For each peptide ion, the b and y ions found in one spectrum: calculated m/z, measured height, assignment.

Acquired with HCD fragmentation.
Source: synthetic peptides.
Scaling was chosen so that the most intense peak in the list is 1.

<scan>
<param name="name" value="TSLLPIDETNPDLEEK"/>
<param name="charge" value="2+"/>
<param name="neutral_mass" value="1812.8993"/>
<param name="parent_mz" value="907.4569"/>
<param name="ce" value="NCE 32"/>
<mzs>147.1128 189.0870 276.1554 302.1711 405.1980 415.2551 473.2298 512.3079 518.2820 625.3920 633.3090 700.3330 730.3618 756.8751 844.4047 945.4524 1074.4950 1189.5219 1302.6060 1399.6587 1512.7428 1625.8269</mzs>
<intensities>0.05 0.22 0.08 0.92 0.07 0.12 0.01 0.03 0.15 0.01 0.03 0.39 0.63 0.07 0.16 0.15 0.12 0.36 0.10 1.00 0.04 0.01</intensities>
<label>"y1" "b2" "y2" "b3" "y3" "b4" "y8++" "b5" "y4" "b6" "y5" "y12++" "y6" "y13++" "y7" "y8" "y9" "y10" "y11" "y12" "y13" "y14"</label>
</scan>

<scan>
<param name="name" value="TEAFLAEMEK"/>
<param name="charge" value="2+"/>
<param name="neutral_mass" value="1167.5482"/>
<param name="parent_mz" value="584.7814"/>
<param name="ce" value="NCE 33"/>
<mzs>147.1128 231.0975 276.1554 302.1347 407.1959 536.2385 607.2756 720.3597 867.4280 938.4652</mzs>
<intensities>0.78 1.00 0.14 0.41 0.26 0.18 0.52 0.47 0.42 0.89</intensities>
<label>"y1" "b2" "y2" "b3" "y3" "y4" "y5" "y6" "y7" "y8"</label>
</scan>

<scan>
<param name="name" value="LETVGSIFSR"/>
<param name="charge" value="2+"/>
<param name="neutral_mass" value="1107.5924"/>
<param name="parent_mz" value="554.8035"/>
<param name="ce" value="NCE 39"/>
<mzs>175.1190 243.1339 262.1510 344.1816 409.2194 522.3035 587.3035 609.3355 666.3569 765.4254 866.4730 995.5156</mzs>
<intensities>0.16 0.46 0.07 0.11 0.12 0.10 0.01 0.15 1.00 0.32 0.66 0.10</intensities>
<label>"y1" "b2" "y2" "b3" "y3" "y4" "b6" "y5" "y6" "y7" "y8" "y9"</label>
</scan>

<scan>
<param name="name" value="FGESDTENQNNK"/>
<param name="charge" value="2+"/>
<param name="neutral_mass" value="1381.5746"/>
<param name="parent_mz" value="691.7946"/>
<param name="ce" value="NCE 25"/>
<mzs>147.1128 205.0972 261.1557 334.1397 375.1987 421.1718 424.1989 481.7123 503.2572 525.2283 536.1987 589.7496 617.3002 618.2604 637.2464 746.3428 766.2890 847.3904 880.3319 962.4174 1008.3905 1049.4495 1122.4335 1178.4919 1235.5134</mzs>
<intensities>0.15 0.78 0.25 0.75 0.41 0.29 0.02 0.01 0.23 0.09 0.41 0.26 0.65 0.26 0.13 0.46 0.14 0.68 0.06 0.56 0.08 1.00 0.04 0.18 0.27</intensities>
<label>"y1" "b2" "y2" "b3" "y3" "b4" "y7++" "y8++" "y4" "y9++" "b5" "y10++" "y5" "y11++" "b6" "y6" "b7" "y7" "b8" "y8" "b9" "y9" "b10" "y10" "y11"</label>
</scan>

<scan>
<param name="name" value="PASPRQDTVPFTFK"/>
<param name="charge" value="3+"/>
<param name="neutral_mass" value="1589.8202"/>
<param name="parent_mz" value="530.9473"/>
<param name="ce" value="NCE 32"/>
<mzs>147.1128 169.0972 255.1452 256.1292 294.1812 320.1787 376.6879 395.2289 427.2118 476.7460 509.2831 525.2723 542.2973 598.8066 639.3501 649.3304 668.3564 711.8724 747.3910 752.3686 839.4662 853.4163 952.4847</mzs>
<intensities>0.28 0.30 0.03 0.10 0.19 0.15 0.11 0.12 0.18 0.11 0.10 0.35 0.06 0.06 0.49 0.07 0.25 0.78 1.00 0.04 0.07 0.11 0.19</intensities>
<label>"y1" "b2" "b5++" "b3" "y2" "y5++" "b7++" "y3" "b8++" "b9++" "b5" "b10++" "y4" "b11++" "y5" "b12++" "y11++" "y12++" "y13++" "b7" "y7" "b8" "b9"</label>
</scan>

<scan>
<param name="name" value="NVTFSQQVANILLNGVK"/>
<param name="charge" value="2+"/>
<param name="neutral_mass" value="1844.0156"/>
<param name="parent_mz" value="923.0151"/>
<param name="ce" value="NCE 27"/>
<mzs>147.1128 214.1186 303.2027 315.1663 417.2456 462.2347 530.3297 549.2667 643.4138 648.8853 677.3253 756.4978 805.3839 816.4594 870.5407 904.4523 941.5778 1040.6462 1089.5323 1168.7048 1202.6165 1296.7634 1383.7954 1530.8639 1631.9115</mzs>
<intensities>0.10 0.61 0.18 0.32 0.38 0.07 0.35 0.11 0.42 0.04 0.09 0.11 0.14 0.06 0.38 0.12 1.00 0.75 0.08 0.56 0.15 0.28 0.78 0.30 0.25</intensities>
<label>"y1" "b2" "y3" "b3" "y4" "b4" "y5" "b5" "y6" "y12++" "b6" "y7" "b7" "y15++" "y8" "b8" "y9" "y10" "b10" "y11" "b11" "y12" "y13" "y14" "y15"</label>
</scan>